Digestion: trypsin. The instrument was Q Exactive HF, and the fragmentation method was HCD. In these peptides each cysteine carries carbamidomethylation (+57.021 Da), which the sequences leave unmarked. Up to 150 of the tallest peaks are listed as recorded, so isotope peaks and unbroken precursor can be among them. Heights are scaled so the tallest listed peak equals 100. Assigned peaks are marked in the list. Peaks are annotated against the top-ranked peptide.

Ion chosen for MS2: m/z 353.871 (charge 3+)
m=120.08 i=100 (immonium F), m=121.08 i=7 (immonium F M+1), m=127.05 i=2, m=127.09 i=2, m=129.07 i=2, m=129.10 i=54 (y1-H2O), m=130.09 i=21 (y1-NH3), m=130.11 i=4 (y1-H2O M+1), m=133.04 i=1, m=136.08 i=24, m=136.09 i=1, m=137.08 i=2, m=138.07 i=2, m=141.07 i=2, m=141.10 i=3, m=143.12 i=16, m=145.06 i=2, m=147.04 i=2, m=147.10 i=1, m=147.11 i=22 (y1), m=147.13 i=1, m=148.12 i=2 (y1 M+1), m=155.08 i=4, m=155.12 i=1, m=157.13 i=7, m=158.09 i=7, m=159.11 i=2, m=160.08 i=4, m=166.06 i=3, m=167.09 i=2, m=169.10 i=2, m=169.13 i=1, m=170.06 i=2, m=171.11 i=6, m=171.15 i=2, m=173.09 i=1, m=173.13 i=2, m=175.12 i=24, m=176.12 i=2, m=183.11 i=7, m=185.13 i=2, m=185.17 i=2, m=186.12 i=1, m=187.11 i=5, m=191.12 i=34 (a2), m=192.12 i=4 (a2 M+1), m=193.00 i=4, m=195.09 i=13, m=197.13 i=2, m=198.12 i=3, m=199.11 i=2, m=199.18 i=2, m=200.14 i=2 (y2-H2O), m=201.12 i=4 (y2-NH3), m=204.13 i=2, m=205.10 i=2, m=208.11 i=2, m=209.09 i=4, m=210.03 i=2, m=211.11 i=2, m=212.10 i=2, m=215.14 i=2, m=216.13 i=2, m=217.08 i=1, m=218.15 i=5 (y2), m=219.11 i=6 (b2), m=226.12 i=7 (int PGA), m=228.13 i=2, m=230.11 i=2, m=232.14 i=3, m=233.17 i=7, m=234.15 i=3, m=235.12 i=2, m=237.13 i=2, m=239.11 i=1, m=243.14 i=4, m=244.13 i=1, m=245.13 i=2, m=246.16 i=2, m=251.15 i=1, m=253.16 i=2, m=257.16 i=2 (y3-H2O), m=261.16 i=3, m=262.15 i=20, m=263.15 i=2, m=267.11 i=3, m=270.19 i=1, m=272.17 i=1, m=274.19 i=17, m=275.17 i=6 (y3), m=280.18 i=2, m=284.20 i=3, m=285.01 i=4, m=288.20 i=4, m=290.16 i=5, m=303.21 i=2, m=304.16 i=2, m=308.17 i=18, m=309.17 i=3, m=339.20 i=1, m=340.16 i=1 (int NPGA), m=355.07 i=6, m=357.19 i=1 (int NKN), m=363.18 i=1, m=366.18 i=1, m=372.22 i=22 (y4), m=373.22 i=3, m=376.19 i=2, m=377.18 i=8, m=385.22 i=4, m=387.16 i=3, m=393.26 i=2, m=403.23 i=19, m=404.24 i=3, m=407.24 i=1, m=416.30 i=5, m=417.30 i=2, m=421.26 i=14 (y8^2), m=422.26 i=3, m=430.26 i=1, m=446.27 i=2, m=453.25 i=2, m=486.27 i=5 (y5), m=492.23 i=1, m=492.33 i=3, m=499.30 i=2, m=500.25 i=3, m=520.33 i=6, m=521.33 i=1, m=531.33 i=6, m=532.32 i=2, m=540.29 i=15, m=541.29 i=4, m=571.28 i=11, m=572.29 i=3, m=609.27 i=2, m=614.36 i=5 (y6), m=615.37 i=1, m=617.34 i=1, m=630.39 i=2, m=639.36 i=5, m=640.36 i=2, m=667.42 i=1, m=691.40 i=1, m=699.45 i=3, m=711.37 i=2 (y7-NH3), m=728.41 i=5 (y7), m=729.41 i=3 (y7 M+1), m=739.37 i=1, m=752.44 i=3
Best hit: AFLNKNPGAK - 0.99
Formula: C48H78N14O13
Monoisotopic mass: 1058.5873 Da
Intensity explained: 42%
Bonds covered: 8 of 9
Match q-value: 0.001
Neutral mass: 1058.591 Da